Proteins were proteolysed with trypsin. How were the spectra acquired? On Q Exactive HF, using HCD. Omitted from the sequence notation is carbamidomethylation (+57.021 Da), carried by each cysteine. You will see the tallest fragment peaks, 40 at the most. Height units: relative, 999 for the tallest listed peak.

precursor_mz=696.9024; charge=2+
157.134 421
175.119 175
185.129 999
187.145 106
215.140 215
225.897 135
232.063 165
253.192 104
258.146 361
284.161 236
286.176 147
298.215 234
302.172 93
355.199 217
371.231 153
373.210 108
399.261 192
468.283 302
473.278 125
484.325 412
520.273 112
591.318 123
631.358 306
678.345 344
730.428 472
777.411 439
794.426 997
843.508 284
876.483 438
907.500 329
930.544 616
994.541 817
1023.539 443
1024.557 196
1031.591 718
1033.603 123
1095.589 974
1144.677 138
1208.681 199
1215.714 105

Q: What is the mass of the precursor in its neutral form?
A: Computed: 1391.790 Da. Method: (m/z − 1.00728) × 2.

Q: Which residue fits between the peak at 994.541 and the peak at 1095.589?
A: The gap is 101.048, which matches threonine (T), residue mass 101.048.

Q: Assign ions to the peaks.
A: y1 +R at 175.119, y4 +PLV at 484.325, y5 +M[+15.9949] at 631.358, y6 +Y at 794.426, y8 +SI at 994.541, y9 +T at 1095.589, y10 +I at 1208.681, b2 +IA at 185.129, b3 +I at 298.215, b4 +T at 399.261, y6-CH4SO at 730.428, y7-CH4SO at 843.508, y8-CH4SO at 930.544, y9-CH4SO at 1031.591, y10-CH4SO at 1144.677, y11-CH4SO at 1215.714, b5-H2O at 468.283, a2 at 157.134, int(IT-CO) at 187.145, int(IT) at 215.140, int(ITS-H2O) at 284.161, int(AIT) at 286.176, int(ITS) at 302.172, int(AITS) at 373.210

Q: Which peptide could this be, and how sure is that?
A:
1. IAITSIYM[+15.9949]PLVR, very strong, 99%
Likely interfering peptide: SGLLFVVSAASGTGK [z=2] - b3 at 258.146, b4 at 371.231, y6 at 520.273, y8 at 678.345, y9 at 777.411, y10 at 876.483